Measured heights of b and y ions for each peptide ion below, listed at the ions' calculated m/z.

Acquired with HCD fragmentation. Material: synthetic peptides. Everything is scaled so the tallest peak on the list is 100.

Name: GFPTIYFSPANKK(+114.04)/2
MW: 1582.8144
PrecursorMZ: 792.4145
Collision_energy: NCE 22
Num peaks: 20
205.097 1 b2
261.156 4 y1
389.251 2 y2
403.198 4 b4
503.294 2 y3
516.282 13 b5
671.383 20 y5
679.345 10 b6
690.370 100 y11^2
758.416 22 y6
763.904 4 y12^2
826.413 9 b7
905.484 25 y7
913.445 7 b8
1068.547 48 y8
1181.631 7 y9
1195.578 1 b11
1282.679 3 y10
1323.673 2 b12
1379.732 3 y11

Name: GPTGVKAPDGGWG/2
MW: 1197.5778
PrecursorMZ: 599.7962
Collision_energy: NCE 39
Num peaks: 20
155.081 100 b2
256.129 45 b3
262.119 58 y2
313.151 35 b4
319.140 2 y3
376.162 5 y4
412.219 50 b5
440.730 2 b10^2
469.241 12 b11^2
540.314 10 b6
588.241 62 y6
611.351 38 b7
659.278 22 y7
787.373 18 y8
823.431 5 b9
880.452 10 b10
886.442 2 y9
937.474 67 b11
943.463 8 y10
1044.511 5 y11

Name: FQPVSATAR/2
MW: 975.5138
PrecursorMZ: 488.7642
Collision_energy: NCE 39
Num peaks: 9
175.119 20 y1
246.156 3 y2
276.134 14 b2
347.204 2 y3
351.201 6 y7^2
418.241 5 y4
505.273 35 y5
604.341 13 y6
701.394 100 y7

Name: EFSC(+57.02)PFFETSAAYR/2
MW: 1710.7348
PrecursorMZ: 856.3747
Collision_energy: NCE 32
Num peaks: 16
175.119 7 y1
277.118 14 b2
338.182 4 y2
364.150 5 b3
409.219 5 y3
480.257 4 y4
567.289 9 y5
594.788 12 y10^2
668.336 23 y6
674.803 4 y11^2
797.379 26 y7
944.447 34 y8
1091.516 16 y9
1188.568 100 y10
1348.599 7 y11
1435.631 10 y12

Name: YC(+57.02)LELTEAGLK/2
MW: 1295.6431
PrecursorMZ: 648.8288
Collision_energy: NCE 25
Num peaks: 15
147.113 3 y1
260.197 2 y2
317.218 4 y3
324.101 74 b2
388.255 6 y4
437.185 15 b3
517.298 6 y5
566.228 10 b4
567.297 18 y10^2
618.346 23 y6
679.312 3 b5
731.430 30 y7
860.472 50 y8
973.556 100 y9
1133.587 9 y10

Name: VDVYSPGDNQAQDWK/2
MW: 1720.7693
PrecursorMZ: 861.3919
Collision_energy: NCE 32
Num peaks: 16
147.113 11 y1
215.103 40 b2
314.171 46 b3
333.192 23 y2
448.219 11 y3
564.266 7 b5
576.278 6 y4
579.762 43 y10^2
623.278 11 y11^2
647.315 12 y5
889.416 12 y7
1004.443 9 y8
1061.465 16 y9
1158.517 100 y10
1245.549 36 y11
1408.613 9 y12

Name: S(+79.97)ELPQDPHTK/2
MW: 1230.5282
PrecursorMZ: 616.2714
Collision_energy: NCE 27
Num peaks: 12
147.113 2 y1
248.160 4 y2
297.048 18 b2
385.219 1 y3
410.132 23 b3
411.709 46 y7^2
468.251 13 y8^2
482.272 27 y4
597.299 5 y5
725.358 3 y6
822.410 100 y7
935.495 3 y8

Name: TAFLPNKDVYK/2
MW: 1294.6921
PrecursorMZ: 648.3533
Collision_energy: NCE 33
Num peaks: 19
147.113 12 y1
173.092 34 b2
310.176 10 y2
320.160 48 b3
409.245 5 y3
432.235 21 y7^2
433.245 2 b4
488.777 7 y8^2
524.271 7 y4
562.311 3 y9^2
597.830 4 y10^2
652.366 6 y5
766.409 6 y6
863.462 100 y7
887.462 6 b8
976.546 15 y8
986.531 6 b9
1123.615 13 y9
1149.594 1 b10

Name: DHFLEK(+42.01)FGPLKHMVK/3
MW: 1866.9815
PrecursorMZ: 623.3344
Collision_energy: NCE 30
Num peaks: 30
147.113 29 y1
246.181 13 y2
253.093 100 b2
377.222 8 y3
400.162 36 b3
406.701 6 b6^2
426.760 10 y7^2
455.271 15 y8^2
480.235 1 b7^2
513.246 10 b4
514.281 15 y4
528.805 7 y9^2
613.858 11 y10^2
642.376 5 y5
677.861 2 b11^2
678.379 13 y11^2
734.921 34 y12^2
746.391 7 b12^2
755.460 5 y6
808.455 77 y13^2
811.911 13 b13^2
812.394 36 b6
852.512 18 y7
861.445 16 b14^2
909.534 29 y8
959.462 4 b7
1016.484 9 b8
1056.602 13 y9
1354.715 2 b11
1355.750 2 y11

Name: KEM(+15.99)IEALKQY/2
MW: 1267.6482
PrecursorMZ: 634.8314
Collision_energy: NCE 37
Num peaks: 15
182.081 88 y1
258.145 41 b2
310.140 53 y2
324.157 18 b5^2
405.180 35 b3
438.235 59 y3
518.264 41 b4
544.294 29 b9^2
551.319 12 y4
622.356 12 y5
647.307 47 b5
718.344 100 b6
751.398 12 y6
831.428 94 b7
959.523 24 b8

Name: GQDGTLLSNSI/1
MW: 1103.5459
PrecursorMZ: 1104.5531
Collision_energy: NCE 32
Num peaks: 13
186.087 72 b2
219.134 59 y2
301.114 100 b3
333.177 34 y3
358.136 31 b4
420.209 38 y4
459.183 72 b5
533.293 53 y5
572.267 100 b6
646.377 31 y6
685.352 44 b7
772.384 25 b8
973.458 22 b10

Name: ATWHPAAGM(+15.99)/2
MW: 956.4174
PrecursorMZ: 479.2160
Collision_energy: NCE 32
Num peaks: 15
166.053 100 y1
173.092 24 b2
223.075 74 y2
294.112 20 y3
359.171 3 b3
365.149 5 y4
462.202 97 y5
496.230 51 b4
593.283 9 b5
599.261 13 y6
664.320 26 b6
735.357 20 b7
785.340 27 y7
792.379 38 b8
886.388 9 y8